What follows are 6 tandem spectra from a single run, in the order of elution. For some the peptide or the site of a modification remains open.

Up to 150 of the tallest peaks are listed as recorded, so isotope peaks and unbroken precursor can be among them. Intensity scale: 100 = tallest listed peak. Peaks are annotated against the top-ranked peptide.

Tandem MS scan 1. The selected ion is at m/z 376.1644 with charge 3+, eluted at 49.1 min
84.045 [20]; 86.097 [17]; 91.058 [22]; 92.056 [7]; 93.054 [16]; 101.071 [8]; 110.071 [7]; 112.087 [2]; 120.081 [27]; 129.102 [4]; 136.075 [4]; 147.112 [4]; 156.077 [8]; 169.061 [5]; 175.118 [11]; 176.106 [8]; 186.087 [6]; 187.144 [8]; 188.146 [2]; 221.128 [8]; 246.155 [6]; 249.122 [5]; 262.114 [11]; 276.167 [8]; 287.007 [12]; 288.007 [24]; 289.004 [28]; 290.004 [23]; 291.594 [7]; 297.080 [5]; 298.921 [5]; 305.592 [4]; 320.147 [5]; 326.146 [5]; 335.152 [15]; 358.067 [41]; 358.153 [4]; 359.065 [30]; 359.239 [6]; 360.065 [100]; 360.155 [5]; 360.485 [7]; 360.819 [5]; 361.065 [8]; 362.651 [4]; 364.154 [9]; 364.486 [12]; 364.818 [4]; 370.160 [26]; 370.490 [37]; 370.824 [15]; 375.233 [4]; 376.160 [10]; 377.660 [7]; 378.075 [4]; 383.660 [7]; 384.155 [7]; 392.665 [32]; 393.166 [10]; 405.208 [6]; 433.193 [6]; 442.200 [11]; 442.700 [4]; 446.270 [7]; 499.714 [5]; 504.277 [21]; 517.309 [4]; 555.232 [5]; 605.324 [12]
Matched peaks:
mz,ion
175.12,y1 +R
246.16,y2 +A
359.24,y3 +L
446.27,y4 +S
517.31,y5 +A
392.67,y7^2 +D(+37.95)N
262.11,y7^3
442.20,y8^2 +V
499.71,y9^2 +D
383.66,y7-18^2
384.16,y7-17^2
433.19,y8-18^2
101.07,a1
370.16,precursor-18^3
370.49,precursor-17^3
84.05,immonium Q-17
86.10,immonium L/I
112.09,immonium R-17
370.82,precursor-17^3 13C
393.17,y7^2 13C
442.70,y8^2 13C
Match: QDVDNASLAR, carrying a calcium ion in place of two protons (+37.947 Da) at an undetermined site, strong, 90%

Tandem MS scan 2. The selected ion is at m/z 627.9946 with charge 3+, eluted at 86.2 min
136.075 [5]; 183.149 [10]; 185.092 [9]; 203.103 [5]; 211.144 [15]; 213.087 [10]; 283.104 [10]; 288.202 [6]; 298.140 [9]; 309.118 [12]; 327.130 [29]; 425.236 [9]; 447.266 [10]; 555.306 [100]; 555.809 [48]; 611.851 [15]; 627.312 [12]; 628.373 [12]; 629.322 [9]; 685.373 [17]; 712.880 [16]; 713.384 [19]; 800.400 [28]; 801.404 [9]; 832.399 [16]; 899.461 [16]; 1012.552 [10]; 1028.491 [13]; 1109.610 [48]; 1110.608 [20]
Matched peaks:
mz,ion
447.27,y3 +SK(+57.02)R
685.37,y5 +TH
800.40,y6 +D
899.46,y7 +V
1012.55,y8 +L
1109.61,y9 +P
555.31,y9^2
611.85,y10^2 +L
712.88,y12^2 +DS
213.09,b2-18
327.13,b3-18
203.10,a2
183.15,internal LP-28
211.14,internal LP
425.24,internal PLVD
555.81,y9^2 13C
713.38,y12^2 13C
801.40,y6 13C
1110.61,y9 13C
Match: ETNLDSLPLVDTHSK(+57.02)R, moderate, 65%

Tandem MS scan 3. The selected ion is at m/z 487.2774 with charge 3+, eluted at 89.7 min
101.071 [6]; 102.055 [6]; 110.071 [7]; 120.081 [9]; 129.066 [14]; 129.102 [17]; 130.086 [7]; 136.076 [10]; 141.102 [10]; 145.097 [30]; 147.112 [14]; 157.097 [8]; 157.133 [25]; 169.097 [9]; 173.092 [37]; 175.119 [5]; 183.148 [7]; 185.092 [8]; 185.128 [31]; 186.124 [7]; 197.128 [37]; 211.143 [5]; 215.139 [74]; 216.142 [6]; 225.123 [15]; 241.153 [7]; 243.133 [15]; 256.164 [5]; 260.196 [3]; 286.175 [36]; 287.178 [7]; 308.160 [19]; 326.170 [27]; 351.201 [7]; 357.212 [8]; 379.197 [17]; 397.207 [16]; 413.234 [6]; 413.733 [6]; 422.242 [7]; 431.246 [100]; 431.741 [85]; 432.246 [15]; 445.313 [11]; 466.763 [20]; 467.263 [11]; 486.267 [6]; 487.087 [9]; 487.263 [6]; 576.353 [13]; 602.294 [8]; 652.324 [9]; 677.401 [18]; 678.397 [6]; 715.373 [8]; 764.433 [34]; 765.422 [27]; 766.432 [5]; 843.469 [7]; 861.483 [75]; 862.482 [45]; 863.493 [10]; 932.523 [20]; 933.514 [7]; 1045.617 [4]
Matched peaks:
mz,ion
147.11,y1 +K
260.20,y2 +I
445.31,y3 +K(+57.02)
576.35,y4 +M
677.40,y5 +T
764.43,y6 +S
861.48,y7 +P
431.25,y7^2
932.52,y8 +A
466.76,y8^2
243.13,b2 +EI
129.10,y1-18
130.09,y1-17
843.47,y7-18
422.24,y7-18^2
225.12,b2-18
326.17,b3-18
397.21,b4-18
102.06,a1
215.14,a2
141.10,internal AP-28
145.10,internal TA-28
157.10,internal PS-28
157.13,internal AL-28
169.10,internal AP
173.09,internal TA
185.09,internal PS
185.13,internal AL
256.16,internal ALA
286.18,internal ITA
357.21,internal TALA
602.29,internal PSTMK(+57.02)
216.14,a2 13C
287.18,internal ITA 13C
467.26,y8^2 13C
862.48,y7 13C
863.49,y7 13C2
Match: EITALAPSTMK(+57.02)IK, moderate, 75%

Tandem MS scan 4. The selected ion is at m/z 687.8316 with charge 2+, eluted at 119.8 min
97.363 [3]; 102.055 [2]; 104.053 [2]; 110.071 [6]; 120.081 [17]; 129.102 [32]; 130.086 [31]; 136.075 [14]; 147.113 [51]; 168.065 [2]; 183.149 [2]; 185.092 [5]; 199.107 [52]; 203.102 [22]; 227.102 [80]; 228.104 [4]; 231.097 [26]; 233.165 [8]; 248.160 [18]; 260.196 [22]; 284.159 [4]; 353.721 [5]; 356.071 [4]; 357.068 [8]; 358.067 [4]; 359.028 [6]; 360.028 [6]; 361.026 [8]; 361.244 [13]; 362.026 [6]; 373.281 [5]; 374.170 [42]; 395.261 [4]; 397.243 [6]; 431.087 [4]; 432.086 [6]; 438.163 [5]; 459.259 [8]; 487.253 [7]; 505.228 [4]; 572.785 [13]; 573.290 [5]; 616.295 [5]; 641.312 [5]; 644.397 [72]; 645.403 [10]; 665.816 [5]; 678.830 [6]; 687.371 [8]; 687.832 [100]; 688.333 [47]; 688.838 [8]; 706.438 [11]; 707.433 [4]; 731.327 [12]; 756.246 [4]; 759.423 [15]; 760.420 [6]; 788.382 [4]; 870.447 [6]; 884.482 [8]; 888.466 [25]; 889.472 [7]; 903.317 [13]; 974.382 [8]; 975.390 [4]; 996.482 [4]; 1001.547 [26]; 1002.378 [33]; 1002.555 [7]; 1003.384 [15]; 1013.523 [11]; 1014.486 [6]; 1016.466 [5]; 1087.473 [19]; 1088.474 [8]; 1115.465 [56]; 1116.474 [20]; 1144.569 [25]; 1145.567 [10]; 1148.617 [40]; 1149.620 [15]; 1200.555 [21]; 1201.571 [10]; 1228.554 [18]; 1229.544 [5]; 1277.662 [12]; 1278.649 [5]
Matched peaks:
mz,ion
147.11,y1 +K
260.20,y2 +I
373.28,y3 +L
884.48,y7
1013.52,y8 +E
1144.57,y9 +M
572.79,y9^2
231.10,b2 +TE
756.25,b6
903.32,b7 +F
1002.38,b8 +V
1115.47,b9 +L
1228.55,b10 +I
129.10,y1-18
130.09,y1-17
203.10,a2
974.38,a8
1087.47,a9
1200.56,a10
678.83,precursor-18^2
687.83,precursor^2
102.06,immonium E
104.05,immonium M
120.08,immonium F
573.29,y9^2 13C
688.33,precursor^2 13C
688.84,precursor^2 13C2
975.39,a8 13C
1003.38,b8 13C
1088.47,a9 13C
1116.47,b9 13C
1145.57,y9 13C
Match: TEMENEFVLIK with a sodium ion in place of a proton (+21.982 Da) (unlocalised), strong, 90%

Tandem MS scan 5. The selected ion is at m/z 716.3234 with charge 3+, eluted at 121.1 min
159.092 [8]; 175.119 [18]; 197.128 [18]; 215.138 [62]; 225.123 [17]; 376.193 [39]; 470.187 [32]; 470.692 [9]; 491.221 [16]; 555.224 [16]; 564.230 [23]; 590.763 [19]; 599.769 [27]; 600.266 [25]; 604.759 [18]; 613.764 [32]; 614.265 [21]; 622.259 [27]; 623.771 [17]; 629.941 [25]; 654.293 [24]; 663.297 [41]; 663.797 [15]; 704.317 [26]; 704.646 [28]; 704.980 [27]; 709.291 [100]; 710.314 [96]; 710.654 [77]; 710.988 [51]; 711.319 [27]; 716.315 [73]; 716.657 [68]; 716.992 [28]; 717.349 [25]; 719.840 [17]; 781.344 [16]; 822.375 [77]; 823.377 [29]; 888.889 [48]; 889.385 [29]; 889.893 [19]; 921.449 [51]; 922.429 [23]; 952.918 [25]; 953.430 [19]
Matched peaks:
mz,ion
175.12,y1 +R
376.19,y3 +NS
491.22,y4 +D
622.26,y5 +M
709.29,y6 +S
822.38,y7 +L
921.45,y8 +V
781.34,y14^2
888.89,y16^2 +SQ
952.92,y17^2 +Q
225.12,b2-18
215.14,a2
710.31,precursor-18^3
710.65,precursor-18^3 13C
710.99,precursor-18^3 13C2
711.32,precursor-18^3 13C3
823.38,y7 13C
889.39,y16^2 13C
889.89,y16^2 13C2
Match: ELQSQISDTSVVLSMDNSR plus a calcium ion in place of two protons (+37.947 Da), site not determined, strong, 90%

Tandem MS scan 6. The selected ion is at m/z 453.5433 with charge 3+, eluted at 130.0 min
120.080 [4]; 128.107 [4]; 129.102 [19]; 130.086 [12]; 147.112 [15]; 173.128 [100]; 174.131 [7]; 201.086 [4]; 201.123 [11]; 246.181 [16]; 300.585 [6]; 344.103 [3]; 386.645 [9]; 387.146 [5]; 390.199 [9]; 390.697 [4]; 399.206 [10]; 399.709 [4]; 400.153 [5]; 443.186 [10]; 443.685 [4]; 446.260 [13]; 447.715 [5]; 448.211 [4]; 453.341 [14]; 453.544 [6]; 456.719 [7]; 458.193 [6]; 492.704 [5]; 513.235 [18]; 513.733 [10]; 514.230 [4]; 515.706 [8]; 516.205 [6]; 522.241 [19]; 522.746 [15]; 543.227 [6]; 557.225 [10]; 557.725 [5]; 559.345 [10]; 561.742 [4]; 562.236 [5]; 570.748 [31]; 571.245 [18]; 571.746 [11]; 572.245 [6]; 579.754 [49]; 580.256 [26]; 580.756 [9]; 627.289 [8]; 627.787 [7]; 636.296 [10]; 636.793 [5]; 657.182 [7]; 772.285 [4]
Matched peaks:
mz,ion
147.11,y1 +K
246.18,y2 +V
446.26,y4 +AE
559.35,y5 +I
456.72,y8^2 +D(+37.95)SI
522.24,y9^2 +M
579.75,y10^2 +D
636.30,y11^2 +L
201.12,b2 +SL
129.10,y1-18
130.09,y1-17
447.72,y8-18^2
513.24,y9-18^2
570.75,y10-18^2
627.29,y11-18^2
173.13,a2
453.54,precursor^3
201.09,internal AE
174.13,a2 13C
513.73,y9-18^2 13C
514.23,y9-18^2 13C2
522.75,y9^2 13C
571.25,y10-18^2 13C
571.75,y10-18^2 13C2
572.25,y10-18^2 13C3
580.26,y10^2 13C
580.76,y10^2 13C2
627.79,y11-18^2 13C
636.79,y11^2 13C
Match: SLDMDSIIAEVK with a calcium ion in place of two protons (+37.947 Da); the site is not settled, strong, 90%

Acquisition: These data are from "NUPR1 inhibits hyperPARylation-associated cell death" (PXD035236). Organism(s): Homo sapiens. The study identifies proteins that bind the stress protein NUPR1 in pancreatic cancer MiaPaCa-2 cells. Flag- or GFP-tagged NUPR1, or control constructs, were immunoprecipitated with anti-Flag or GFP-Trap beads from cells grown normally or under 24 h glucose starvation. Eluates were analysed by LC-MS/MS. Experimental condition: strain: MiaPaCa-2; material: cell lysate immunoprecipitate; genotype: Flag-NUPR1 overexpression; treatment: control (complete DMEM); time: 24 h; extract: anti-Flag immunoprecipitation. The digestion used trypsin. MS2 spectra: HCD, acquired on Q Exactive Plus.